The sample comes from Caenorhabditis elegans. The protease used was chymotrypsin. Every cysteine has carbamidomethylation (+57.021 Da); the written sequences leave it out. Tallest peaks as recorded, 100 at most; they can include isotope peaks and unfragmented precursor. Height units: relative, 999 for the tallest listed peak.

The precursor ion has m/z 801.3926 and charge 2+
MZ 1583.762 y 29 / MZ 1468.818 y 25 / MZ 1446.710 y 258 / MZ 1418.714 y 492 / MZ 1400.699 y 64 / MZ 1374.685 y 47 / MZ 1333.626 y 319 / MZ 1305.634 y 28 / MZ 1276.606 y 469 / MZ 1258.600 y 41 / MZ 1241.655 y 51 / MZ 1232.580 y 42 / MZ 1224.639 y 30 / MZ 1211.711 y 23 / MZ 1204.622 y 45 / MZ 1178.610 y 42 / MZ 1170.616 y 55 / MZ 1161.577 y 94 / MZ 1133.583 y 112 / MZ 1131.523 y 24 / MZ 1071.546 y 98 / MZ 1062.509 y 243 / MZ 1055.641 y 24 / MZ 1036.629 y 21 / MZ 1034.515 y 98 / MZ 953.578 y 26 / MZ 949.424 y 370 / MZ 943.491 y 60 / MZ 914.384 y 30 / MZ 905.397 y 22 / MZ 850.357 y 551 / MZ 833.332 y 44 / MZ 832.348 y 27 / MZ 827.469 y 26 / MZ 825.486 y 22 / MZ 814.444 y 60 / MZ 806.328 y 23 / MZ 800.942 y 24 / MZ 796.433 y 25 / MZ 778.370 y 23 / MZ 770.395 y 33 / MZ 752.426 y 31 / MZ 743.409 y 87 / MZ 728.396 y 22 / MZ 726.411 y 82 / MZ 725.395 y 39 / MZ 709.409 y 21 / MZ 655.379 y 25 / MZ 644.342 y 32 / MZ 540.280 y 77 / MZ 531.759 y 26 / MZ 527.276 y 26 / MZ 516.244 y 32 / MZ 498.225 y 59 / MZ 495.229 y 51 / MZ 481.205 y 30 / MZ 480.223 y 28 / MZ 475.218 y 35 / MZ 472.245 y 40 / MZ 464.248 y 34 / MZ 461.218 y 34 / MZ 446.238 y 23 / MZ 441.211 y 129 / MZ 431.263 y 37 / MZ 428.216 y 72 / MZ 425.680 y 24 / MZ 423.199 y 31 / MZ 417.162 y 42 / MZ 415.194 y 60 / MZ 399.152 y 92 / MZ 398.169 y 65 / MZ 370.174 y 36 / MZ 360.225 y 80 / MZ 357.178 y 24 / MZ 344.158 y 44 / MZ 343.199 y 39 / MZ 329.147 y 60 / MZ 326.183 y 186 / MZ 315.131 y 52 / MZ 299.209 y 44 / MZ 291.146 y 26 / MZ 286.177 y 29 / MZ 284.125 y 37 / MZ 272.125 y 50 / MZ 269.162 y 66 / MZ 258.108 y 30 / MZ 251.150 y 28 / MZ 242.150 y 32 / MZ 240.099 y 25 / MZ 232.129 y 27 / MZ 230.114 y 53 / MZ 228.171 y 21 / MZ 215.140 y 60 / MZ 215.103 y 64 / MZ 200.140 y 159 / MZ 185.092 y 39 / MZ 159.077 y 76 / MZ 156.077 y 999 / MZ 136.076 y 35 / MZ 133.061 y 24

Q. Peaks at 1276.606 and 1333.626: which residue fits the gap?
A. The observed gap, 57.020, agrees with the residue mass of glycine (G), 57.021.

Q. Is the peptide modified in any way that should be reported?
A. The answer is no.

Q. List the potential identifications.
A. TTSRDSSDVIVDGLH (confidence 99%)

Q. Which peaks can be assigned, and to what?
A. 156.077 = y1, 269.162 = y2, 326.183 = y3, 441.211 = y4, 540.280 = y5, 752.426 = y7, 446.238 = b4, 850.357 = b8, 425.680 = b8++, 949.424 = b9, 475.218 = b9++, 1062.509 = b10, 531.759 = b10++, 1161.577 = b11, 1276.606 = b12, 1333.626 = b13, 1446.710 = b14, 251.150 = y2-H2O, 423.199 = y4-H2O, 185.092 = b2-H2O, 272.125 = b3-H2O, 832.348 = b8-H2O, 833.332 = b8-NH3, 1258.600 = b12-H2O, 1034.515 = a10, 1133.583 = a11, 1305.634 = a13, 1418.714 = a14, 215.103 = int(DV)

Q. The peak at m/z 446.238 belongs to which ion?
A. Peak at m/z 446.238, assigned b4: the first 4 residues (TTSR), charge 1+.

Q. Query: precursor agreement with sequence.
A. The error is +0.9 ppm relative to the theoretical m/z of 801.3919.